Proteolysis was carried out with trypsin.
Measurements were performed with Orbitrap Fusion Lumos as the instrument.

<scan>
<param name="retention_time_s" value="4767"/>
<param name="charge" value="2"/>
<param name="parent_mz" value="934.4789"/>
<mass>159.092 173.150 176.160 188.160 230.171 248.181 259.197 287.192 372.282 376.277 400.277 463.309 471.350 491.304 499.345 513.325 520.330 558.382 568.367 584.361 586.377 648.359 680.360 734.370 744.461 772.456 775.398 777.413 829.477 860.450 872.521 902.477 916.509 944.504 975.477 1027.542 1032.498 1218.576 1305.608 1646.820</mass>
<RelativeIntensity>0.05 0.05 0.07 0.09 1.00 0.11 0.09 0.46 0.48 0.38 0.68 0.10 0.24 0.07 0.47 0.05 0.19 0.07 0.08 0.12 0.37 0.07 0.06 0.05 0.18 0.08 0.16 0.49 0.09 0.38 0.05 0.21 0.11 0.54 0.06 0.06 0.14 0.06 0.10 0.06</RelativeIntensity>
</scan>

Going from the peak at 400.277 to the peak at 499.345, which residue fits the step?
The two peaks differ by 99.068; this matches valine (V), residue mass 99.068.

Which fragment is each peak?
ion	m/z
imm. W	159.092
intact tag	230.171
a_1	259.197
b_1	287.192
a_2	372.282
y_1	376.277
b_2	400.277
y_2	463.309
a_3	471.350
b_3	499.345
y_3	520.330
a_4	558.382
b_4-H2O	568.367
b_4	586.377
y_4	680.360
a_5	744.461
b_5	772.456
y_5	777.413
b_6	829.477
y_6-CH4SO	860.450
precursor-CH4SO++	902.477
a_7	916.509
b_7	944.504
y_7-CH4SO	975.477
b_8-CH4SO	1027.542
y_8-CH4SO	1032.498
y_9-CH4SO	1218.576
y_10-CH4SO	1305.608

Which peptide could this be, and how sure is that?
[TMT6plex]-GLVSWGDM[Oxidation]PC[Carbamidomethyl]GSK[TMT6plex] (almost certain)